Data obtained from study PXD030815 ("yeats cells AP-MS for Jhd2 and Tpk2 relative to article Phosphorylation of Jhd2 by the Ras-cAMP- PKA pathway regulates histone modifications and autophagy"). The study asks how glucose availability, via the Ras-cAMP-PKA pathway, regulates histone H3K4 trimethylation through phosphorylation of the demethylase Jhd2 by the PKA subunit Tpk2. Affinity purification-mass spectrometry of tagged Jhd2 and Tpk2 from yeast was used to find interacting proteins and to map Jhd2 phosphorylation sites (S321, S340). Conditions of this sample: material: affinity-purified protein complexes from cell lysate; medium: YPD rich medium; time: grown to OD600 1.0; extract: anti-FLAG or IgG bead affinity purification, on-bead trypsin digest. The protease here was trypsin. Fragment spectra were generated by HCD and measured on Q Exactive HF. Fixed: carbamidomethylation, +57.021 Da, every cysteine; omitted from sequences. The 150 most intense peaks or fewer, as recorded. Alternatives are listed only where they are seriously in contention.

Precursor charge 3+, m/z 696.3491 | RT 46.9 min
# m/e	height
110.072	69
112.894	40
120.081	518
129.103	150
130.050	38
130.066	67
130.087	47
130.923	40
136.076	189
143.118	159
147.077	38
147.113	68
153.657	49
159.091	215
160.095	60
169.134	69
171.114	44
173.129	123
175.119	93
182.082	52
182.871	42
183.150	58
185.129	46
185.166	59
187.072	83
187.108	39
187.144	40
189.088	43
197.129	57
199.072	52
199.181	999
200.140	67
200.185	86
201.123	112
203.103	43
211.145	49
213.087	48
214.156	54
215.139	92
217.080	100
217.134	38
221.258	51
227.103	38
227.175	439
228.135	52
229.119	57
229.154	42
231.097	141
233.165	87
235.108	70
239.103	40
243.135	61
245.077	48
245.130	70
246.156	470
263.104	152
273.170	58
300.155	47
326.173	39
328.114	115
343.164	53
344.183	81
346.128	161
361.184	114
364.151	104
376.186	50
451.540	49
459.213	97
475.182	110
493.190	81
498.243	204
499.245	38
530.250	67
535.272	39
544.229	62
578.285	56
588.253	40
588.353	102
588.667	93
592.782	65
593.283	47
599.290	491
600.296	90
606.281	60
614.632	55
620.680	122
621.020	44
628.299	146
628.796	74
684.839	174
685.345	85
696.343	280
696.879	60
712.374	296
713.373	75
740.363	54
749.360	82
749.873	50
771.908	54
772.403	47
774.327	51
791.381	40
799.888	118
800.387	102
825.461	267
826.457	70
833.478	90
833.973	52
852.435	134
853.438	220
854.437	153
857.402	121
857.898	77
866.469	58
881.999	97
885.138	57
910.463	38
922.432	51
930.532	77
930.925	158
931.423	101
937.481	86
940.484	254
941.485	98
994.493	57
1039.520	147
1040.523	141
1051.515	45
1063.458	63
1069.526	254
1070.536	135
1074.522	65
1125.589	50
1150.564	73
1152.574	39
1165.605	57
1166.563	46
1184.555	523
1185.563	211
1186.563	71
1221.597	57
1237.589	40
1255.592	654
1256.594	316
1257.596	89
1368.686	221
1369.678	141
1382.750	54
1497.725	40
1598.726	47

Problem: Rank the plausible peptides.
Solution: LLFDTELADEDLLTHDAR (0.99)

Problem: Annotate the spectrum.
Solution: 110.072: immonium H, 120.081: immonium F, 175.119: y1, 185.129: internal LA, 187.072: internal AD, 187.144: internal LT-CO, 189.088: internal DT-CO, 197.129: internal LT-H2O, 199.072: internal DT-H2O, 199.181: a2, 200.185: a2 isotope, 201.123: internal DL-CO, 203.103: internal TE-CO, 213.087: internal TE-H2O, 215.139: internal LT, 217.080: internal DT, 227.175: b2, 229.119: internal DL, 231.097: internal TE, 235.108: internal FD-CO, 243.135: internal EL, 245.077: internal DE, 246.156: y2, 263.104: internal FD, 300.155: internal LAD, 326.173: internal TEL-H2O, 328.114: internal DTE-H2O, 344.183: internal TEL, 346.128: internal DTE, 361.184: y3, 364.151: internal FDT, 376.186: internal LFD, 493.190: internal FDTE, 498.243: y4, 499.245: y4 isotope, 535.272: y9++, 592.782: y10++, 593.283: y10++ isotope, 599.290: y5, 600.296: y5 isotope, 628.299: y11++, 628.796: y11++ isotope, 684.839: y12++, 685.345: y12++ isotope, 712.374: y6, 713.373: y6 isotope, 740.363: y13-H2O++, 749.360: y13++, 791.381: y14-NH3++, 799.888: y14++, 800.387: y14++ isotope, 825.461: y7, 826.457: y7 isotope, 857.402: y15++, 857.898: y15++ isotope, 922.432: y16-NH3++, 930.925: y16++, 931.423: y16++ isotope, 940.484: y8, 941.485: y8 isotope, 1051.515: y9-H2O, 1069.526: y9, 1070.536: y9 isotope, 1184.555: y10, 1185.563: y10 isotope, 1186.563: y10 2nd isotope, 1237.589: y11-H2O, 1255.592: y11, 1256.594: y11 isotope, 1257.596: y11 2nd isotope, 1368.686: y12, 1369.678: y12 isotope, 1497.725: y13

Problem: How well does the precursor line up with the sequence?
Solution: A theoretical m/z of 696.3479 puts the error at +1.7 ppm.